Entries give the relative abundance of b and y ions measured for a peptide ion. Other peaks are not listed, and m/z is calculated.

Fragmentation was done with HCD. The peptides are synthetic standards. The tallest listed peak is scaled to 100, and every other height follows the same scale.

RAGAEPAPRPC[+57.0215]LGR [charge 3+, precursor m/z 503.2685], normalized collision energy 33
175.12	6	y1+
291.65	3	b6++
301.66	2	y5++
356.20	3	b4+
428.23	3	y7++
453.75	5	b9++
485.25	53	b5+
512.28	100	y9++
576.80	1	y10++
582.30	3	b6+
602.31	13	y5+
638.83	2	b12++
640.83	6	y12++
653.34	9	b7+
667.34	7	b13++
676.35	20	y13++

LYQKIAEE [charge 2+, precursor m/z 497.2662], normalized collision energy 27
148.06	31	y1+
277.10	5	y2+
277.15	31	b2+
348.14	4	y3+
359.19	2	y6++
405.21	7	b3+
440.72	14	y7++
461.22	5	y4+
533.31	12	b4+
589.32	34	y5+
646.39	7	b5+
717.38	100	y6+
846.47	9	b7+
880.44	49	y7+

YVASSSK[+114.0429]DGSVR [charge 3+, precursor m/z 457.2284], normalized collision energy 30
175.12	15	y1+
263.14	43	b2+
274.19	7	y2+
334.18	5	b3+
361.22	6	y3+
388.21	14	y6++
418.24	50	y4+
421.21	2	b4+
431.72	31	y7++
475.24	44	y8++
518.75	36	y9++
533.27	100	y5+
554.27	67	y10++
603.81	9	y11++
775.41	21	y6+
862.44	29	y7+
949.47	29	y8+
1036.50	12	y9+

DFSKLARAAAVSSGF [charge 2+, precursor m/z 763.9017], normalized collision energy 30
166.09	64	y1+
223.11	100	y2+
263.10	45	b2+
310.14	45	y3+
350.13	22	b3+
397.17	60	y4+
480.77	29	b9++
496.24	20	y5+
516.29	76	b10++
565.82	77	b11++
567.28	14	y6+
591.31	25	b5+
609.34	55	b12++
632.85	20	y13++
652.85	31	b13++
681.36	22	b14++
706.39	24	y14++
818.45	15	b7+
865.45	21	y9+
936.49	80	y10+
960.53	31	b9+
1031.56	67	b10+
1049.57	61	y11+
1130.63	94	b11+
1177.67	15	y12+
1217.66	31	b12+
1264.70	22	y13+

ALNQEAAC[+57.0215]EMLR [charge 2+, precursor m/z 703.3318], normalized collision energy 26
175.12	9	y1+
185.13	15	b2+
288.20	8	y2+
299.17	12	b3+
419.24	10	y3+
427.23	10	b4+
548.29	12	y4+
554.25	4	y9++
556.27	13	b5+
611.27	21	y10++
627.31	5	b6+
667.81	4	y11++
698.35	3	b7+
708.32	35	y5+
779.35	62	y6+
850.39	100	y7+
979.43	69	y8+
1107.49	31	y9+
1118.46	2	b10+
1221.54	17	y10+

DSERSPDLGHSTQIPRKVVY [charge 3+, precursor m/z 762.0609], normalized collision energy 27
547.75	75	b10++
591.26	75	b11++
664.38	25	y11++
705.82	75	b13++
749.43	100	y13++
787.32	100	b7+
957.43	50	b9+
1103.66	25	y9+
1190.69	25	y10+

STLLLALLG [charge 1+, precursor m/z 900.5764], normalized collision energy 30
189.09	4	b2+
189.12	12	y2+
302.17	46	b3+
302.21	5	y3+
415.26	57	b4+
528.34	34	b5+
599.38	100	b6+
712.46	26	b7+

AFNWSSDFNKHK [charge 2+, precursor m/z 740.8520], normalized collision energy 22
147.11	14	y1+
219.11	19	b2+
284.17	37	y2+
333.16	48	b3+
412.27	11	y3+
519.24	16	b4+
526.31	6	y4+
574.78	27	y9++
606.27	5	b5+
631.80	100	y10++
667.80	24	b11++
673.38	25	y5+
705.33	43	y11++
788.40	9	y6+
808.33	14	b7+
875.44	38	y7+
962.47	88	y8+
1069.44	5	b9+
1148.55	38	y9+
1197.53	19	b10+
1262.59	11	y10+

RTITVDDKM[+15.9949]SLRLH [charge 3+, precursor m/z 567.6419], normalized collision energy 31
156.08	88	y1+
258.16	2	b2+
269.16	11	y2+
371.24	9	b3+
386.71	15	y6++
425.26	12	y3+
450.76	35	y7++
465.26	3	b8++
472.29	15	b4+
508.27	68	y8++
538.35	13	y4+
538.77	5	b9++
565.78	5	y9++
571.36	29	b5+
582.29	3	b10++
625.38	65	y5+
686.38	100	b6+
716.88	17	b12++
772.41	43	y6+
773.42	38	b13++
801.41	65	b7+
929.51	24	b8+

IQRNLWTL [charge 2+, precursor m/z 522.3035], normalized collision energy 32
132.10	70	y1+
233.15	100	y2+
313.19	12	b5++
406.23	14	b6++
456.76	31	b7++
512.29	18	b4+
625.38	71	b5+
802.46	36	y6+
811.46	100	b6+
912.51	37	b7+
930.52	19	y7+

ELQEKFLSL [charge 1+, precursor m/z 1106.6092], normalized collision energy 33
243.13	13	b2+
371.19	61	b3+
500.24	35	b4+
607.38	22	y5+
628.33	32	b5+
775.40	100	b6+
888.48	34	b7+
975.51	11	b8+

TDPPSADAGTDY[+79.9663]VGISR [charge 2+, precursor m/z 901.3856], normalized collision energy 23
569.26	2	b6+
744.82	1	y14++
755.32	2	b8+
793.35	100	y15++
850.86	1	y16++
1047.45	2	y9+
1118.49	3	y10+
1233.51	2	y11+
1304.55	2	y12+
1488.64	2	y14+

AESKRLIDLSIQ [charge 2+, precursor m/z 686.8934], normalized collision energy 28
147.08	100	y1+
201.09	9	b2+
260.16	34	y2+
347.19	7	y3+
457.26	7	b8++
460.28	9	y4+
513.80	11	b9++
557.32	43	b10++
586.85	9	y10++
613.86	35	b11++
798.48	19	b7+
913.51	26	b8+
1026.59	24	b9+
1113.63	32	b10+
1226.71	34	b11+